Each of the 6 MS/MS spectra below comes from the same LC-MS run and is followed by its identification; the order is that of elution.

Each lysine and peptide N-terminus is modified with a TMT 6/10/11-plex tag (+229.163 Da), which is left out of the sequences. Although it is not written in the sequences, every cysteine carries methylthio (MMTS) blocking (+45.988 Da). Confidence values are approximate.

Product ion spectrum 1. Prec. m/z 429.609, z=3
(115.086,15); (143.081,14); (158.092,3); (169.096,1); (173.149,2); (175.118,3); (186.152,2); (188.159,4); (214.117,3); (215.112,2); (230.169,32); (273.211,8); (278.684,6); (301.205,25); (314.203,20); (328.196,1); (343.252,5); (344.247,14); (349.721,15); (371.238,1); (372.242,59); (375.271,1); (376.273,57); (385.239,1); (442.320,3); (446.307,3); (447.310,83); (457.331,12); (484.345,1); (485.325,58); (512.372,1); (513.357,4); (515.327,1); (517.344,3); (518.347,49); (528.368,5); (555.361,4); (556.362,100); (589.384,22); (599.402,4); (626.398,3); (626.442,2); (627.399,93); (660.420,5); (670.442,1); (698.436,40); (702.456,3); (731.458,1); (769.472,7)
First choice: AAIAAAAAAK
Reliability: 0.99
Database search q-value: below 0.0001
Interpreted peaks: 115.09 -> AA-CO internal | 143.08 -> AA internal | 214.12 -> AAA internal | 230.17 -> tag ion | 273.21 -> a1 | 301.21 -> b1 | 344.25 -> a2 | 372.24 -> b2 | 376.27 -> y1 | 447.31 -> y2 | 457.33 -> a3 | 485.33 -> b3 | 518.35 -> y3 | 528.37 -> a4 | 556.36 -> b4 | 589.38 -> y4 | 599.40 -> a5 | 627.40 -> b5 | 660.42 -> y5 | 670.44 -> a6 | 698.44 -> b6 | 731.46 -> y6 | 769.47 -> b7

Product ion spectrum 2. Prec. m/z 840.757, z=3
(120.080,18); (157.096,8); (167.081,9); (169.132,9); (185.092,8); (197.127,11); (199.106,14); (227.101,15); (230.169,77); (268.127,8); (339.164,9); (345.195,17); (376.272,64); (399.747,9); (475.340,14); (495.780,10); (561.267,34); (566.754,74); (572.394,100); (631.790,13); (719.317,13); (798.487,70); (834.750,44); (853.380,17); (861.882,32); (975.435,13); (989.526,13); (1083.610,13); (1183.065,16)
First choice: DSEGRNEDASFPSTPEPVK
Reliability: 0.90
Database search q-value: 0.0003
Interpreted peaks: 120.08 -> immonium F | 157.10 -> PS-CO internal | 167.08 -> PS-H2O internal | 169.13 -> PV-CO internal | 185.09 -> PS internal | 197.13 -> PV internal | 199.11 -> TP internal | 227.10 -> PE internal | 230.17 -> tag ion | 345.20 -> b1 | 376.27 -> y1 | 399.75 -> y5(2+) | 475.34 -> y2 | 561.27 -> b3 | 566.75 -> b8(2+) | 572.39 -> y3 | 719.32 -> b11(2+) | 798.49 -> y5 | 834.75 -> prec-H2O(3+) | 853.38 -> b14-NH3(2+) | 861.88 -> b14(2+) | 1083.61 -> y8

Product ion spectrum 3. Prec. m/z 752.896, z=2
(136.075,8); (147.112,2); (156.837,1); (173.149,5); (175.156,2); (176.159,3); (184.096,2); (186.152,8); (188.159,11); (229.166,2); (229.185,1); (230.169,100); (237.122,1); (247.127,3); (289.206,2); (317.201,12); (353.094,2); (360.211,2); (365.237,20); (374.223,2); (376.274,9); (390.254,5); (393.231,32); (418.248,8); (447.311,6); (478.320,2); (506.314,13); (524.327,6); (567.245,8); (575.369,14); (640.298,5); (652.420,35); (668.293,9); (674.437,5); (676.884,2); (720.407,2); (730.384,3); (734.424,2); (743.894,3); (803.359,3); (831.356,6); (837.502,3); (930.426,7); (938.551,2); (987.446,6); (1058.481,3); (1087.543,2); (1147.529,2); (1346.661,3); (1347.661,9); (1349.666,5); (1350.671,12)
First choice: STCTYVGAAK
Reliability: 0.99
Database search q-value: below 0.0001
Interpreted peaks: 136.08 -> immonium Y | 230.17 -> tag ion | 289.21 -> a1 | 317.20 -> b1 | 376.27 -> y1 | 390.25 -> a2 | 418.25 -> b2 | 447.31 -> y2 | 567.25 -> b3 | 575.37 -> y4 | 640.30 -> a4 | 668.29 -> b4 | 674.44 -> y5 | 743.89 -> prec-H2O(2+) | 803.36 -> a5 | 831.36 -> b5 | 837.50 -> y6 | 930.43 -> b6 | 938.55 -> y7 | 987.45 -> b7 | 1058.48 -> b8 | 1087.54 -> y8

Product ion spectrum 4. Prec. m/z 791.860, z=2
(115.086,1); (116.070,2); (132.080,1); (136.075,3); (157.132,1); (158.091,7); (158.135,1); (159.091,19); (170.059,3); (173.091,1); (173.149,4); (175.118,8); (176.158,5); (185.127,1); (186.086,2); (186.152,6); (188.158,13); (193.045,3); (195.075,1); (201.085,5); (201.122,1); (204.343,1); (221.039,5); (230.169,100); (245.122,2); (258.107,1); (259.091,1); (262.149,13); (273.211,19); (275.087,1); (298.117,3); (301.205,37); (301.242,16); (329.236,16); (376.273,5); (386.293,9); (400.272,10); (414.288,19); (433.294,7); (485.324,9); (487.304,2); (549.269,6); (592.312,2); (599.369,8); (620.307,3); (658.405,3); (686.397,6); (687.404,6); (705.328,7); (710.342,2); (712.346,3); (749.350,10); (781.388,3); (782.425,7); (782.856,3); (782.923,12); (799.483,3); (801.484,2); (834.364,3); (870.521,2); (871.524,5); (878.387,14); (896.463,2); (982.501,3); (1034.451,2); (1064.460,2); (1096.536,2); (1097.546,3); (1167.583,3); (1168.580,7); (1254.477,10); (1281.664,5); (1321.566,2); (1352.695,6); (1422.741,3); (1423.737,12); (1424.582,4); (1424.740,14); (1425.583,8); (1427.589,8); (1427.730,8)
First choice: VACAEEWQESR
Reliability: 0.99
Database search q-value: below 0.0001
Interpreted peaks: 158.09 -> y1-NH3 | 159.09 -> immonium W | 175.12 -> y1 | 230.17 -> tag ion | 245.12 -> y2-NH3 | 262.15 -> y2 | 301.24 -> a1 | 329.24 -> b1 | 400.27 -> b2 | 549.27 -> b3 | 592.31 -> a4 | 620.31 -> b4 | 705.33 -> y5 | 749.35 -> b5 | 782.86 -> prec-H2O(2+) | 834.36 -> y6 | 878.39 -> b6 | 1034.45 -> y8 | 1064.46 -> b7 | 1254.48 -> y10 | 1321.57 -> b9

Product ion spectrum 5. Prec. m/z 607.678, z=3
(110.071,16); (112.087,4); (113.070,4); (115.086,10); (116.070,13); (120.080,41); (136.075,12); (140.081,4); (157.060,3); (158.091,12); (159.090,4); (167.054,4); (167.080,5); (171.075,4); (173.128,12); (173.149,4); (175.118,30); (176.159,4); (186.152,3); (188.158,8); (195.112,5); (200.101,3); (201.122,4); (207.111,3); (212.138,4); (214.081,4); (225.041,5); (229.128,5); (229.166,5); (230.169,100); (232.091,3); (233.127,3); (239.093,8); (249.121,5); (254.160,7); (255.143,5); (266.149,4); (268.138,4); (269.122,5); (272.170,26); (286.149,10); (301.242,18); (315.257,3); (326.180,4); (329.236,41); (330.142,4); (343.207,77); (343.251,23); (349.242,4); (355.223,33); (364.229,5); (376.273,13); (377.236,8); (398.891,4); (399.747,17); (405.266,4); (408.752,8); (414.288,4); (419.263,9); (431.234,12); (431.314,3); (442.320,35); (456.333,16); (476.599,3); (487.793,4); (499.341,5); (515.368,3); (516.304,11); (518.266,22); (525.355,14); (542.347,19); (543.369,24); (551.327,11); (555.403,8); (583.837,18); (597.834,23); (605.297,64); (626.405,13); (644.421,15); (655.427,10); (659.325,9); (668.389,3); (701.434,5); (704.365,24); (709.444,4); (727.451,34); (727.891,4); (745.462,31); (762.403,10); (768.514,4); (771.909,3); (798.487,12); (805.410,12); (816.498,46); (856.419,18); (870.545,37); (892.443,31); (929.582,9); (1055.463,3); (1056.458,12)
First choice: VLTTTALSTVSSGAQR
Reliability: 0.99
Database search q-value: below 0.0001
Interpreted peaks: 112.09 -> immonium R-NH3 | 158.09 -> y1-NH3 | 175.12 -> y1 | 214.08 -> SSG-H2O internal | 230.17 -> tag ion | 232.09 -> SSG internal | 286.15 -> y2-NH3 | 301.24 -> a1 | 329.24 -> b1 | 431.23 -> y4 | 442.32 -> b2 | 515.37 -> a3 | 518.27 -> y5 | 525.36 -> b3-H2O | 543.37 -> b3 | 605.30 -> y6 | 626.41 -> b4-H2O | 644.42 -> b4 | 704.37 -> y7 | 727.45 -> b5-H2O | 745.46 -> b5 | 798.49 -> b6-H2O | 805.41 -> y8 | 816.50 -> b6 | 892.44 -> y9 | 929.58 -> b7

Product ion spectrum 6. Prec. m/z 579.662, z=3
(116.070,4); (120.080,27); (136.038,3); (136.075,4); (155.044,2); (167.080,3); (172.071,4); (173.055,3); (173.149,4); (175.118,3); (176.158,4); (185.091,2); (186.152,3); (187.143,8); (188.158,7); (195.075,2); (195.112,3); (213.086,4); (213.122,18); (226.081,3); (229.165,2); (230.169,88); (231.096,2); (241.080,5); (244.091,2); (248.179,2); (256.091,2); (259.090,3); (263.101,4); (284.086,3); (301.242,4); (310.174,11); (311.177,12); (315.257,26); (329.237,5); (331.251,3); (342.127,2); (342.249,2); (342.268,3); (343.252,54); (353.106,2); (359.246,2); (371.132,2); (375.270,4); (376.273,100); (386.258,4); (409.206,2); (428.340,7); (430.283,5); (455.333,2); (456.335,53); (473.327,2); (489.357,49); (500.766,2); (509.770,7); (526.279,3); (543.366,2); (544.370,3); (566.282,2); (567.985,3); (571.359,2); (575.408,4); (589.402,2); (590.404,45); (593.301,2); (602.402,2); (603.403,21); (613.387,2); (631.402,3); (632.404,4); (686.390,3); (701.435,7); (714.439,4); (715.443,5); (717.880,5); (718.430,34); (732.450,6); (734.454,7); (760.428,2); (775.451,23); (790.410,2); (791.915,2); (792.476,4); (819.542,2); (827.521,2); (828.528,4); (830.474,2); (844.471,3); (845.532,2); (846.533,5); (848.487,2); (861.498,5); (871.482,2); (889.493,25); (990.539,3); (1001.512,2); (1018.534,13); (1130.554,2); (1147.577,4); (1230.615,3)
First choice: LIFDGNEETLK
Reliability: 0.99
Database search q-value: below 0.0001
Interpreted peaks: 120.08 -> immonium F | 172.07 -> GN internal | 173.06 -> DG internal | 213.09 -> ET-H2O internal | 226.08 -> NE-H2O internal | 230.17 -> tag ion | 231.10 -> ET internal | 241.08 -> EE-H2O internal | 244.09 -> NE internal | 259.09 -> EE internal | 263.10 -> FD internal | 315.26 -> a1 | 343.25 -> b1 | 359.25 -> y1-NH3 | 376.27 -> y1 | 428.34 -> a2 | 456.34 -> b2 | 489.36 -> y2 | 575.41 -> a3 | 590.40 -> y3 | 603.40 -> b3 | 701.44 -> y4-H2O | 718.43 -> b4 | 775.45 -> b5 | 830.47 -> y5-H2O | 848.49 -> y5 | 861.50 -> a6 | 871.48 -> b6-H2O | 889.49 -> b6 | 990.54 -> a7 | 1001.51 -> b7-NH3 | 1018.53 -> b7 | 1130.55 -> b8-NH3 | 1147.58 -> b8 | 1230.62 -> b9-H2O

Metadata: The study covers Mus musculus and Rattus norvegicus. Proteins were digested with trypsin. Acquisition was done on Q Exactive HF.